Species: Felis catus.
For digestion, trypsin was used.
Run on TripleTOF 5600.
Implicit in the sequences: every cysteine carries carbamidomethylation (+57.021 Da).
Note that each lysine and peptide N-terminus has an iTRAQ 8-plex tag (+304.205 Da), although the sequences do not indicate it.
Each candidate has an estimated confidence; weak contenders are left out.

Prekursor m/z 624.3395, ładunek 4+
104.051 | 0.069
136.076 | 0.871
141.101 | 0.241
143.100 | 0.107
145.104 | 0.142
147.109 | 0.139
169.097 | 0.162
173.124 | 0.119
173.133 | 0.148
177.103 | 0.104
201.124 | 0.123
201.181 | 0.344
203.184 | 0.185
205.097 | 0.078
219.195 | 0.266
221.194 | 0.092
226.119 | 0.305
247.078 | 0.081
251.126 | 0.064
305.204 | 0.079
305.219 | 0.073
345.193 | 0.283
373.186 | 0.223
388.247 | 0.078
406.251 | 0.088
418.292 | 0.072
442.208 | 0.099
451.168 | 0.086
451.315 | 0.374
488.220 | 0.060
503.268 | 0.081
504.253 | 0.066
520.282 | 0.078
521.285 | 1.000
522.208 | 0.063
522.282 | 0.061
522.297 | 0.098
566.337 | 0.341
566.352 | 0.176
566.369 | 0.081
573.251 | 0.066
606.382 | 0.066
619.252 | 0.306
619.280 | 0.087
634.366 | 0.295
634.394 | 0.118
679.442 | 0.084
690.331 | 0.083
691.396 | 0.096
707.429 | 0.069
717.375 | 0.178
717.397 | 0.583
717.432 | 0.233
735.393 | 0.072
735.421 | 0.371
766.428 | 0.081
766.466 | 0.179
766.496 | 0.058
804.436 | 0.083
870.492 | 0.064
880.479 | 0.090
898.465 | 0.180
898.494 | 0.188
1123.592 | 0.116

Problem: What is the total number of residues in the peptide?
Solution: The peptide has 17 residues.

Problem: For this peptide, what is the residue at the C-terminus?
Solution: Lysine, symbol K.

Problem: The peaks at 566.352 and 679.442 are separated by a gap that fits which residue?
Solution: Observed difference: 113.090. Matching residue: leucine or isoleucine (L/I). Residue mass: 113.084.

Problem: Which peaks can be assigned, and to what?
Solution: 451.315: y1 +K; 566.352: y2 +D; 679.442: y3 +I; 766.466: y4 +S; 880.479: y13²⁺; 521.285: b2 +TD; 634.366: b3 +I; 735.421: b4 +T; 898.494: b5 +Y; 1123.592: b8 +PAG; 503.268: b2-H2O; 717.397: b4-H2O; 606.382: a3; 707.429: a4; 870.492: a5; 141.101: internal-PA-CO; 169.097: internal-PA; 177.103: internal-GF-CO; 201.124: internal-IS; 205.097: internal-GF; 226.119: internal-PAG; 373.186: internal-PAGF; 451.168: internal-GFMD; 104.051: imm M; 136.076: imm Y

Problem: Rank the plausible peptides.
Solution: TDITYPAGFMDVISIDK
Estimated probability: 0.99
Lower-ranked matches: none

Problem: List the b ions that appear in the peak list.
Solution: b2, b3, b4, b5 and b8.

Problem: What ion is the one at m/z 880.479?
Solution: m/z: 880.479 | Ion: y13²⁺ | Description: the last 13 residues (YPAGFMDVISIDK), charge 2+

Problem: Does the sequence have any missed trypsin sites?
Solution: Zero.

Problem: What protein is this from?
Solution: Small ribosomal subunit protein eS4 (RPS4X, P62705), residues 78 to 94.